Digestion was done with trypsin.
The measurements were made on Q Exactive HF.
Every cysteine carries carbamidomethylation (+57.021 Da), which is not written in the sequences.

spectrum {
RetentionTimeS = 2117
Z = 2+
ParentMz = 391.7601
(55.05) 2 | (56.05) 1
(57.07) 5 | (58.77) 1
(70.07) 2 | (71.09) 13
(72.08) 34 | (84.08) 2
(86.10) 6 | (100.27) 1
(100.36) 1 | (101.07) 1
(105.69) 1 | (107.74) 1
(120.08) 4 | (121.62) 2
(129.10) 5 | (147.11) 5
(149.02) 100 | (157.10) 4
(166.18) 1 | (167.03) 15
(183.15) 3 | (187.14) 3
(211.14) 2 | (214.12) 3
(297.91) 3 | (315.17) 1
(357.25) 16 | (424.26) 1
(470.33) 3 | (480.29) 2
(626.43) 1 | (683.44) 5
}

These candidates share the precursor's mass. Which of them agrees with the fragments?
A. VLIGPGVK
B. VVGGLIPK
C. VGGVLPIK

Select C (VGGVLPIK). For the b and y ions, the match counts are 2 for A, 4 for B and 7 for C.

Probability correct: 0.99
Fragment assignments: 72.08 is immonium V; 357.25 is y3; 86.10 is immonium L/I; 683.44 is y7; 147.11 is y1; 129.10 is a2; 157.10 is b2; 214.12 is b3; 470.33 is y4; 70.07 is immonium P; 84.08 is immonium K-NH3; 626.43 is y6